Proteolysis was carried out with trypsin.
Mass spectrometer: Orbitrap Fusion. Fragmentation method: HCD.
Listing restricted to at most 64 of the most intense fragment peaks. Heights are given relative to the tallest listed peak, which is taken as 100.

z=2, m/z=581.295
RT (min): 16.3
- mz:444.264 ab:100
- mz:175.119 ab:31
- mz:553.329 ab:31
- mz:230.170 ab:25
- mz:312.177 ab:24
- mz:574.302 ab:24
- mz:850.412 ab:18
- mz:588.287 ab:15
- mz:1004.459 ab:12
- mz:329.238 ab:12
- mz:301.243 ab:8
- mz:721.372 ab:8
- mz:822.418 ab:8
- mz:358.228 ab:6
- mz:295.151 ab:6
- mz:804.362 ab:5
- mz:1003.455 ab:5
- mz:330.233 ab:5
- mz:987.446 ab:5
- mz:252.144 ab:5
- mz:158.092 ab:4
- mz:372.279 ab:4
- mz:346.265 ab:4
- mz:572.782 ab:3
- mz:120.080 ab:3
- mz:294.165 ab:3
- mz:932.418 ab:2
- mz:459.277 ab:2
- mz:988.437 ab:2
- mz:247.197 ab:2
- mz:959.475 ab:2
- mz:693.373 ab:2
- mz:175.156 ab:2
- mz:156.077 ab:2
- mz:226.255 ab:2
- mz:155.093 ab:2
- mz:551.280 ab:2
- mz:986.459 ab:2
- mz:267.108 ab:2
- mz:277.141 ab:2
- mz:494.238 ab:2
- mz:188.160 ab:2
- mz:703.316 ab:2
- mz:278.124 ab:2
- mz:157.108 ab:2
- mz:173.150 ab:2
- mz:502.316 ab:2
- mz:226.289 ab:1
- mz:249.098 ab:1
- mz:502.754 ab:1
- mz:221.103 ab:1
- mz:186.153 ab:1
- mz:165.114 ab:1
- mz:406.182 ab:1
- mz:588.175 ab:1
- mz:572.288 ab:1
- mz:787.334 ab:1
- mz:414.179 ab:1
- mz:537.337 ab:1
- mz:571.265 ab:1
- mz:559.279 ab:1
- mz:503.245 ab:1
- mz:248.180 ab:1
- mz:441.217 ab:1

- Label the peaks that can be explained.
  175.119 = y1 +R; 312.177 = y2 +H; 441.217 = y3 +E; 588.287 = y4 +F; 703.316 = y5 +D; 804.362 = y6 +T; 358.228 = b1 +(tmt)-Q; 459.277 = b2 +T; 574.302 = b3 +D; 721.372 = b4 +F; 850.412 = b5 +E; 494.238 = b6++ +H; 157.108 = y1-H2O; 158.092 = y1-NH3; 294.165 = y2-H2O; 295.151 = y2-NH3; 571.265 = y4-NH3; 787.334 = y6-NH3; 330.233 = a1; 693.373 = a4; 822.418 = a5; 572.288 = precursor-H2O++; 572.782 = precursor-NH3++; 414.179 = internal FEH; 120.080 = immonium F; 230.170 = cleaved tag

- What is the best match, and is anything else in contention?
  (tmt)-QTDFEHR, 0.99

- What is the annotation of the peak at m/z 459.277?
  The ion b2 accounts for m/z 459.277: the first 2 residues (QT), charge 1+.

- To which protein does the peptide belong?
  ATP-dependent 6-phosphofructokinase, muscle type (PFKM, P08237), residues 729 to 735 (other genes whose proteins hold it: 1).